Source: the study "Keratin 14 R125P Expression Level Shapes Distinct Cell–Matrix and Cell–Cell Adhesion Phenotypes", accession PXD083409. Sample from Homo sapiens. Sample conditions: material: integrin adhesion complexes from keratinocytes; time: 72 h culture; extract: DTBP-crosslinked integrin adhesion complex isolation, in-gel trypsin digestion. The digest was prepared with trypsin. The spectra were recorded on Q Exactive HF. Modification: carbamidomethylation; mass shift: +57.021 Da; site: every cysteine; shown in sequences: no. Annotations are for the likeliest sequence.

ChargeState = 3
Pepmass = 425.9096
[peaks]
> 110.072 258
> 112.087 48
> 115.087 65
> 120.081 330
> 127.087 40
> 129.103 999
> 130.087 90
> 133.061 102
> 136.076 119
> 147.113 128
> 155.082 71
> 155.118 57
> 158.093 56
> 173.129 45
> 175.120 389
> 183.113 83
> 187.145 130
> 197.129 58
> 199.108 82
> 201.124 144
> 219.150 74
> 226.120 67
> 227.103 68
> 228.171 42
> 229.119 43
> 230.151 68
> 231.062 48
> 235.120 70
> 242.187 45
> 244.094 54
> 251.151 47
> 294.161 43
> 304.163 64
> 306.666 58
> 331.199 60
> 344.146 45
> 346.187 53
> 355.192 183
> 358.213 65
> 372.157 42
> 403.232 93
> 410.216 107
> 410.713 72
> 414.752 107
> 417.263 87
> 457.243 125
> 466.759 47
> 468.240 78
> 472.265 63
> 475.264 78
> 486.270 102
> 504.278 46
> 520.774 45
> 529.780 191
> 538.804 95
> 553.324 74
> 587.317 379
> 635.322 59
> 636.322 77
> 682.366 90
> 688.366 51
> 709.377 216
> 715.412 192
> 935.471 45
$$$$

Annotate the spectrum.
y1 +R: 175.120
y4 +TQA: 475.264
y5²⁺ +H: 306.666
y6 +P: 709.377
y6²⁺: 355.192
y8 +PE: 935.471
y8²⁺: 468.240
b2 +VK: 228.171
y1-NH3: 158.093
y6-H2O²⁺: 346.187
y7-H2O²⁺: 410.713
immonium H: 110.072
immonium R-NH3: 112.087

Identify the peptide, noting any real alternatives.
VKIPEPHTQAR [high, 99%]

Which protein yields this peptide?
Protein AHNAK2 (AHNAK2, Q8IVF2), residues 5523 to 5533.

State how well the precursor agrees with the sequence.
The error is -2.0 ppm relative to the theoretical m/z of 425.9104.

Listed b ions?
b2.